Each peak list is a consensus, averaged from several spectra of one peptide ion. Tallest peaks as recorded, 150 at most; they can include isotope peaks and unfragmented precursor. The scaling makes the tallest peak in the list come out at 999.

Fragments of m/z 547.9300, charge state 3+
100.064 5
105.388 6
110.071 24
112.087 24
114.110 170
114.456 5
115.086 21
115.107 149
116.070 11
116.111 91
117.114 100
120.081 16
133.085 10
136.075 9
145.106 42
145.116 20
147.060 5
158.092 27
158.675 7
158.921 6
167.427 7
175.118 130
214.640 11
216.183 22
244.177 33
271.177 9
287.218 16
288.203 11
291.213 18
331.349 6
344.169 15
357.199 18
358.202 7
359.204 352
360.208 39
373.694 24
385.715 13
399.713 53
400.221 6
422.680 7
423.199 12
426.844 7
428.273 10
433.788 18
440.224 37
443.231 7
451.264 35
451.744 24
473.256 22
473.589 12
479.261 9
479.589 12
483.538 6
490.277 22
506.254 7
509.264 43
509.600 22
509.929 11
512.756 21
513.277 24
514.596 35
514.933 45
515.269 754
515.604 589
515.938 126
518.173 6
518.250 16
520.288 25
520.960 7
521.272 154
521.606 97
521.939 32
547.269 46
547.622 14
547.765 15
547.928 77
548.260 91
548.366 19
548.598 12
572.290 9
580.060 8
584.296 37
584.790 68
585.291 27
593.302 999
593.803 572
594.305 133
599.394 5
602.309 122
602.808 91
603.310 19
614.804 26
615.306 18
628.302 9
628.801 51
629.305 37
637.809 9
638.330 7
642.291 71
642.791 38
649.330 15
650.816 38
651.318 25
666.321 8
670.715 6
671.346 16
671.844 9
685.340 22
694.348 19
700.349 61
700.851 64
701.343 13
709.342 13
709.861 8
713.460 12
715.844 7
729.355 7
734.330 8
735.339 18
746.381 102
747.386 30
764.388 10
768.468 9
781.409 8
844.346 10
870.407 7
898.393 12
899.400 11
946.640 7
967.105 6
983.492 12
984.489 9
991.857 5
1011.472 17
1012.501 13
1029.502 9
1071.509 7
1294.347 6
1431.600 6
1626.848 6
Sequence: [iTRAQ4plex]-VDPGERPES[Phospho]YLR
Conf.: very strong, 99%
Share of listed intensity explained: 74%
Protein: Zinc transporter ZIP6 (Slc39a6, Q8C145)
Taxon: Mus musculus
Matched peaks: 175.12: y1, 288.20: y2, 451.26: y3, 422.68: y6 2+, 642.29: y10 2+, 244.18: b1, 359.20: b2, 513.28: b4, 399.71: b6 2+, 512.76: b8 2+, 734.33: b11 2+, 158.09: y1-NH3, 271.18: y2-NH3, 520.29: y4-H3PO4, 649.33: y5-H3PO4, 746.38: y6-H3PO4, 373.69: y6-H3PO4 2+, 451.74: y7-H3PO4 2+, 593.30: y10-H3PO4 2+, 650.82: y11-H3PO4 2+, 628.80: b10-H3PO4 2+, 685.34: b11-H3PO4 2+, 216.18: a1, 515.27: parent-H3PO4 3+, 547.93: parent 3+, 440.22: internal-PGER, 666.32: internal-PGERPE, 112.09: immonium R-NH3, 136.08: immonium Y, 145.11: cleaved tag, 114.11: tag reporter, 115.11: tag reporter, 116.11: tag reporter, 117.11: tag reporter, 360.21: b2 iso1, 400.22: b6 2+ iso1, 515.60: parent-H3PO4 3+ iso1, 515.94: parent-H3PO4 3+ iso2, 548.26: parent 3+ iso1, 548.60: parent 3+ iso2, 593.80: y10-H3PO4 2+ iso1, 594.31: y10-H3PO4 2+ iso2, 629.31: b10-H3PO4 2+ iso1, 642.79: y10 2+ iso1, 651.32: y11-H3PO4 2+ iso1, 747.39: y6-H3PO4 iso1

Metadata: Sample: Mus musculus. The technique used to fragment the peptides was HCD.